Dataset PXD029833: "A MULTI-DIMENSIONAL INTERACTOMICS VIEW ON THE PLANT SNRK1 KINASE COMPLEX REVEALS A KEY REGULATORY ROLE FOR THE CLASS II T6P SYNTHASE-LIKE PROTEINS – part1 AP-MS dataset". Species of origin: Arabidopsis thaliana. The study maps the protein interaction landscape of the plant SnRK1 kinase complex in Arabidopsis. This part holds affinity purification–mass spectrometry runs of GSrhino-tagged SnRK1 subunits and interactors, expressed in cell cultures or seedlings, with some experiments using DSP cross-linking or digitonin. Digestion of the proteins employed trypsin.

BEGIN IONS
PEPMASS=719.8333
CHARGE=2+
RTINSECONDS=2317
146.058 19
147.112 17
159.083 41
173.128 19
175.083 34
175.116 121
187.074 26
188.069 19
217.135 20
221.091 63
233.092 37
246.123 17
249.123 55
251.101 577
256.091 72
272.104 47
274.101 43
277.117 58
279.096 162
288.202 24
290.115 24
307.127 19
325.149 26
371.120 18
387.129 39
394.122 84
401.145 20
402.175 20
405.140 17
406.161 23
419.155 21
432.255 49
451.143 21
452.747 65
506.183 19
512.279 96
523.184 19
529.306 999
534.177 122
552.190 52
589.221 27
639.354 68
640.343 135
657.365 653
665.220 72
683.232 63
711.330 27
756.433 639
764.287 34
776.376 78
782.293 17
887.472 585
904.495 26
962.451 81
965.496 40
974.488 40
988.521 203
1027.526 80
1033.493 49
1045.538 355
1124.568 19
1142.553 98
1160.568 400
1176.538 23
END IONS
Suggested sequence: DYDGTMVQPGSIR
Probability: 99%
PTMs: none; Formula: C60H95N17O22S; Calculated mass: 1437.6558 Da; Error: -2.6 ppm; Share of listed intensity explained: 85%; Bond coverage: 10 of 12; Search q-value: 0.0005; Order not fixed by the main ion series: D1-Y2, G10-S11
What each peak is: 175.116 is y1 +R, 288.202 is y2 +I, 432.255 is y4 +GS, 529.306 is y5 +P, 657.365 is y6 +Q, 756.433 is y7 +V, 887.472 is y8 +M, 988.521 is y9 +T, 1045.538 is y10 +G, 1160.568 is y11 +D, 279.096 is b2 +DY, 394.122 is b3 +D, 451.143 is b4 +G, 552.190 is b5 +T, 683.232 is b6 +M, 782.293 is b7 +V, 512.279 is y5-NH3, 639.354 is y6-H2O, 640.343 is y6-NH3, 1027.526 is y10-H2O, 1142.553 is y11-H2O, 534.177 is b5-H2O, 665.220 is b6-H2O, 764.287 is b7-H2O, 251.101 is a2, 233.092 is int TM, 256.091 is int DGT-H2O, 272.104 is int GTM-H2O, 274.101 is int DGT, 290.115 is int GTM, 405.140 is int DGTM